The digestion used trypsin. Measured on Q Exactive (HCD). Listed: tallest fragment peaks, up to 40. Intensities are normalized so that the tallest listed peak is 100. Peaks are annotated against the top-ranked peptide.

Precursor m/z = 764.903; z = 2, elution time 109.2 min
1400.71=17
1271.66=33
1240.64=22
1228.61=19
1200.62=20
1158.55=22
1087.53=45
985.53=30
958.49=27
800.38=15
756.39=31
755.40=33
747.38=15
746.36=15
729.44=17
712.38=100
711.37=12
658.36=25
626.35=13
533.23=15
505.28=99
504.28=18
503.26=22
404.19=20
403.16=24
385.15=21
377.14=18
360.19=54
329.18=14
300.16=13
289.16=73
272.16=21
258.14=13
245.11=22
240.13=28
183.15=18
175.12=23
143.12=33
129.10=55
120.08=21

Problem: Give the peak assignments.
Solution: {"y2": 289.16, "y9": 1087.53, "y11": 1271.66, "parent-17^2": 756.39, "b2-18": 240.13, "y8": 958.49, "y1": 175.12, "b11": 1240.64, "y4": 503.26, "y3": 404.19, "y10": 1200.62, "y12": 1400.71, "b7": 800.38, "b3": 329.18, "b2": 258.14}

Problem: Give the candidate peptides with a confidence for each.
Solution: KEALENDLIVDNR
Confidence: confident

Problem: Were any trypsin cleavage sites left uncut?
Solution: Number missed: 1, directly after K1.

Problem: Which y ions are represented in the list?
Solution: y1, y2, y3, y4, y8, y9, y10, y11 and y12.

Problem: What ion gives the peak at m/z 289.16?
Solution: m/z 289.16 is y2: the last 2 residues (NR), charge 1+.

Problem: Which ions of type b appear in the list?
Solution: b2, b3, b7 and b11.